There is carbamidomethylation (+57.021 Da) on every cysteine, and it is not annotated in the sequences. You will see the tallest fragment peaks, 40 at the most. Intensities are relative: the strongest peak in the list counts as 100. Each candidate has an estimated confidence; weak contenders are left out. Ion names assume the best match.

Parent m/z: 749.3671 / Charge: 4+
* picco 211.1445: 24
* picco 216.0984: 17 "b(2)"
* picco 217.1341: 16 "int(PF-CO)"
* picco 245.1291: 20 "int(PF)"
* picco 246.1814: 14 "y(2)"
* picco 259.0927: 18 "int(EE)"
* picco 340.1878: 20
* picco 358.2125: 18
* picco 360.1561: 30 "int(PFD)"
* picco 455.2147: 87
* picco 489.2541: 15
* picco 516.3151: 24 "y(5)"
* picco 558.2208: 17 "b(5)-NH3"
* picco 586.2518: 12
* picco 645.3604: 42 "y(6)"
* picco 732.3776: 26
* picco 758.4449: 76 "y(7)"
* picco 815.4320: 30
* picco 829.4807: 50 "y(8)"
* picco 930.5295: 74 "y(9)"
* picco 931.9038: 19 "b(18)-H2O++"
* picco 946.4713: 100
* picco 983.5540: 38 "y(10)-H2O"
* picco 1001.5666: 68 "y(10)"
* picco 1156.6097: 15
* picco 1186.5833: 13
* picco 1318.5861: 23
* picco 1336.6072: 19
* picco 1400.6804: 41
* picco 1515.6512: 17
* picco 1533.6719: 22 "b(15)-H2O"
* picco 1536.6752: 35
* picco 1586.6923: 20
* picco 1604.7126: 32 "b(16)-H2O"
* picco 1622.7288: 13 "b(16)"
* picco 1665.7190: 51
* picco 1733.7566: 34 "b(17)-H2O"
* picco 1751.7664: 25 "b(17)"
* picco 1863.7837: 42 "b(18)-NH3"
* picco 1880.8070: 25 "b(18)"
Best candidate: QSPFDFVFHGGSGSTAEEIATALENGVVK, probability 90%
Elemental formula: C133H200N34O45; Calculated mass: 2993.4407 Da; Mass error: -0.5 ppm; Matched intensity: 56%; Bond coverage: 11 of 28; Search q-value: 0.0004; Measured neutral mass: 2993.439 Da

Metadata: Sample source (organism): Streptomyces rimosus subsp. rimosus. Experimental condition: material: cells. Peptides were produced with trypsin as the protease. Acquisition instrument: Q Exactive HF. The software merged each recognised isotope cluster into one peak at charge 1.